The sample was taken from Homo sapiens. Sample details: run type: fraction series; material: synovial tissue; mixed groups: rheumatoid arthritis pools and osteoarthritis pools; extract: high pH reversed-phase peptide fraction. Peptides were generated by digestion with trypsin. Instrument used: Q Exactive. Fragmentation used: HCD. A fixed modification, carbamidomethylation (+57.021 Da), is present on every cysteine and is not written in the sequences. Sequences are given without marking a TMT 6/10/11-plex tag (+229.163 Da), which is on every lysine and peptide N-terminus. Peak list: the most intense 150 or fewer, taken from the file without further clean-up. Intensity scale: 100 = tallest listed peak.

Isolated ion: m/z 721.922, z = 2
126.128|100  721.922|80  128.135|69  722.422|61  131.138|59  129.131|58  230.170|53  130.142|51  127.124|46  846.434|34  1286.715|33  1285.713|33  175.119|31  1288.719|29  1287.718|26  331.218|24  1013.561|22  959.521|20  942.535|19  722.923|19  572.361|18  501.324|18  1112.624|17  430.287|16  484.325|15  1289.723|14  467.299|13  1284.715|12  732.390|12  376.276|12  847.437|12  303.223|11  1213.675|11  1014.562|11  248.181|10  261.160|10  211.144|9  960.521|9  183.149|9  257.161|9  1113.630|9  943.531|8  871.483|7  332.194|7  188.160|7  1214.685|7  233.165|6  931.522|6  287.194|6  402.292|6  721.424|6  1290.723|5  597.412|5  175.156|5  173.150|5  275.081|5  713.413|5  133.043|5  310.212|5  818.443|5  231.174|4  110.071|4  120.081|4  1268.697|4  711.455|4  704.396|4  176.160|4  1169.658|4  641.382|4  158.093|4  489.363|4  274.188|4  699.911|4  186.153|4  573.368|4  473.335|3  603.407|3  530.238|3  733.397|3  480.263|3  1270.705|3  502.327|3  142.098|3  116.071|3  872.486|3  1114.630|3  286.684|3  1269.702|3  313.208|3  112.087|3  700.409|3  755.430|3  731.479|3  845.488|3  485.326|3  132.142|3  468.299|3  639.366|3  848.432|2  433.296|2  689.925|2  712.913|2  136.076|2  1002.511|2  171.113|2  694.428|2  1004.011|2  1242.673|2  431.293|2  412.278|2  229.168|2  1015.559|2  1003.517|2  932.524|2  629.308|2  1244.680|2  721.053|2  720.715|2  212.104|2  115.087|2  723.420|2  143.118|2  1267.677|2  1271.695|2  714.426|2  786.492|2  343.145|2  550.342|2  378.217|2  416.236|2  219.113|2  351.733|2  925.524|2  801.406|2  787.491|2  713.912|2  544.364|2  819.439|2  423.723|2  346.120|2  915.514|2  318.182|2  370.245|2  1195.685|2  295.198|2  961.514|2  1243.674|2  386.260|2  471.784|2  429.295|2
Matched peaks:
175.12 → y1
274.19 → y2
484.33 → y4
597.41 → y5
711.46 → y6
871.48 → y7
1013.56 → y9
1112.62 → y10
331.22 → b1
430.29 → b2
501.32 → b3
572.36 → b4
732.39 → b5
846.43 → b6
959.52 → b7
1169.66 → b9
158.09 → y1-NH3
257.16 → y2-NH3
370.25 → y3-NH3
467.30 → y4-NH3
694.43 → y6-NH3
412.28 → b2-H2O
303.22 → a1
402.29 → a2
544.36 → a4
704.40 → a5
818.44 → a6
931.52 → a7
712.91 → prec-H2O(2+)
713.41 → prec-NH3(2+)
721.92 → prec(2+)
143.12 → int. VA-CO
171.11 → int. VA
183.15 → int. LP-CO
211.14 → int. LP
275.08 → int. CN
310.21 → int. PIV
346.12 → int. ACN
112.09 → R-NH3 immonium
133.04 → C(cam) immonium
230.17 → tag ion
126.13 → tag reporter
127.12 → tag reporter
128.14 → tag reporter
129.13 → tag reporter
130.14 → tag reporter
131.14 → tag reporter
132.14 → tag reporter isotope
231.17 → tag ion isotope
431.29 → b2 isotope
468.30 → y4-NH3 isotope
485.33 → y4 isotope
502.33 → b3 isotope
573.37 → b4 isotope
713.91 → prec-NH3(2+) isotope
722.42 → prec(2+) isotope
722.92 → prec(2+) 2nd isotope
723.42 → prec(2+) 3rd isotope
733.40 → b5 isotope
819.44 → a6 isotope
847.44 → b6 isotope
872.49 → y7 isotope
932.52 → a7 isotope
960.52 → b7 isotope
1014.56 → y9 isotope
1015.56 → y9 2nd isotope
1113.63 → y10 isotope
1114.63 → y10 2nd isotope
Putative peptide: TVAACNLPIVR (prob. 99%)
Modified residues: only the fixed ones; Elemental formula: C60[13C]4H112N17[15N]O17S; Matched intensity: 71%; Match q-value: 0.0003; From protein: Protein AMBP (AMBP, P02760); Residues: 283-293; Taxon: Homo sapiens; Observed mass: 1441.829 Da; Order not shown by the fragments: P8-I9